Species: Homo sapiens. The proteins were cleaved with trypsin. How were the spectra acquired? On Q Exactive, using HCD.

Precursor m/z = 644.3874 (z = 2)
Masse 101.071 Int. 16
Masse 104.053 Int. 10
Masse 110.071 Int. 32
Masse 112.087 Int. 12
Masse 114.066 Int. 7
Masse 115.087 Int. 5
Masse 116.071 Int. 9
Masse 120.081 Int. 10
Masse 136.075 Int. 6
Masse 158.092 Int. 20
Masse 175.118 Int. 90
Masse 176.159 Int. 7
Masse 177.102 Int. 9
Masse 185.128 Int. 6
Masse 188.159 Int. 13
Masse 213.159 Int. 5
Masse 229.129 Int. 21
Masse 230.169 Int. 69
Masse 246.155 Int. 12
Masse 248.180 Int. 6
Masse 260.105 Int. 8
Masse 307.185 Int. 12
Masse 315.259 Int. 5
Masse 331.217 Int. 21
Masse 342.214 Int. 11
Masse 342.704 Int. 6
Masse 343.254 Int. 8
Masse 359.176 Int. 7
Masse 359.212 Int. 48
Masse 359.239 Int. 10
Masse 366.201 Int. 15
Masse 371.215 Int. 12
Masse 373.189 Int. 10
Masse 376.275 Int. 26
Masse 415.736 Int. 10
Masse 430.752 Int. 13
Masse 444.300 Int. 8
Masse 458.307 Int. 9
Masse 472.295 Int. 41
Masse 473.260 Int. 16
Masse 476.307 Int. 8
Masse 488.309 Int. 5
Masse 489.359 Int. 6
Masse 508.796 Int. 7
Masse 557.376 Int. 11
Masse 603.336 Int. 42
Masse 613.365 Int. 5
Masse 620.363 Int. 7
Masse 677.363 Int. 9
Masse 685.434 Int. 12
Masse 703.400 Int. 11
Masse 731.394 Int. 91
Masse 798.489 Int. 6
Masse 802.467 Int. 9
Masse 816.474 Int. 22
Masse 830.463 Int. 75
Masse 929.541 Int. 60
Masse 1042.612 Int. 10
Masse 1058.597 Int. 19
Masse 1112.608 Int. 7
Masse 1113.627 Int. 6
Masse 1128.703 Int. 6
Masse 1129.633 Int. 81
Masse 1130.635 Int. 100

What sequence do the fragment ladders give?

Precursor at m/z 644.3874 and 2+, hence neutral mass 1286.760 Da.

From a start of water plus a proton (19.018), the y ions read from the C-terminal end:
y1 175.118: +156.100 = R
y2 246.155: +71.037 = A
y3 359.239: +113.084 = L/I
y4 458.307: +99.068 = V
y5 557.376: +99.069 = V
y6 685.434: +128.058 = Q
y7 816.474: +131.040 = M
Delta (MH+ - last y): 471.29 = perhaps E + L/I, after taking off the terminal +229.16 (order unknown)

From the N-terminus, the b series, with one proton (1.007) as its origin:
b1 359.212: +358.205 = E with the terminal +229.16
b2 472.295: +113.083 = L/I
b3 603.336: +131.041 = M
b4 731.394: +128.058 = Q
b5 830.463: +99.069 = V
b7 1042.612: +212.149 = perhaps L/I + V (order unknown)
Step from the last b ion to MH+ less water: 227.14 = perhaps A + R, or L/I + N, or Q + V (order unknown)

matched_peptide = [TMT6plex]-ELMQVVLAR; calculated_mass = 1286.758 Da. Telling L from I takes more than these masses.

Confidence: confident
Fragment annotation: 101.071 Imm-Q | 104.053 Imm-M | 112.087 Imm-R-NH3 | 158.092 y1-NH3 | 175.118 y1 | 185.128 internal-LA | 213.159 internal-VL | 229.129 y2-NH3 | 230.169 cleaved tag | 246.155 y2 | 260.105 internal-MQ | 331.217 a1 | 342.214 y3-NH3 | 359.176 internal-MQV | 359.212 b1 | 359.239 y3 | 373.189 internal-LMQ | 444.300 a2 | 458.307 y4 | 472.295 b2 | 557.376 y5 | 603.336 b3 | 685.434 y6 | 703.400 a4 | 731.394 b4 | 802.467 a5 | 816.474 y7 | 830.463 b5 | 1042.612 b7